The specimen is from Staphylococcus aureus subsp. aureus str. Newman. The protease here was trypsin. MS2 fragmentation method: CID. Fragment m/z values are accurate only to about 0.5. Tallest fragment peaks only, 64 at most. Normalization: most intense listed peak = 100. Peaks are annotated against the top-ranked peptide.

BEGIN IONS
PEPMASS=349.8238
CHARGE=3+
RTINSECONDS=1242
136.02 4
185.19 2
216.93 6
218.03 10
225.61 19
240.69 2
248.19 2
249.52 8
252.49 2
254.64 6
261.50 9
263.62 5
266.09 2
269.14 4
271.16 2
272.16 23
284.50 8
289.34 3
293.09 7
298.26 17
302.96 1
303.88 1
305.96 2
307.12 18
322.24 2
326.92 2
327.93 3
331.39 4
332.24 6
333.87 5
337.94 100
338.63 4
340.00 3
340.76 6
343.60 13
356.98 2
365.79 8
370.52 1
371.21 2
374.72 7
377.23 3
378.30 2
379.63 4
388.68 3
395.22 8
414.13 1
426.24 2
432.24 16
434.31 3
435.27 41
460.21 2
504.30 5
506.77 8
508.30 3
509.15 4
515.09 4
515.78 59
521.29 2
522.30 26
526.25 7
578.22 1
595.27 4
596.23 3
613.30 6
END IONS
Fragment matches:
m/z 261.50: y4^2
m/z 263.62: b4^2
m/z 272.16: y2
m/z 298.26: b5-H2O^2
m/z 307.12: b5^2
m/z 377.23: b3-H2O
m/z 388.68: b6^2
m/z 395.22: b3
m/z 432.24: b7^2
m/z 435.27: y3
m/z 460.21: y7^2
m/z 522.30: y4
m/z 526.25: b4
m/z 595.27: b5-H2O
m/z 613.30: b5
Putative IDs: {"QHEMSYSR[Label:13C(6)15N(4)]": "99%"}
Modified residues: a heavy SILAC label on R8; Formula: C36[13C]6H64N10[15N]4O15S; Precursor error: +1.6 ppm; Matched intensity: 34%; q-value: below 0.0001; Species: Staphylococcus aureus; Order not fixed by the main ion series: H2-E3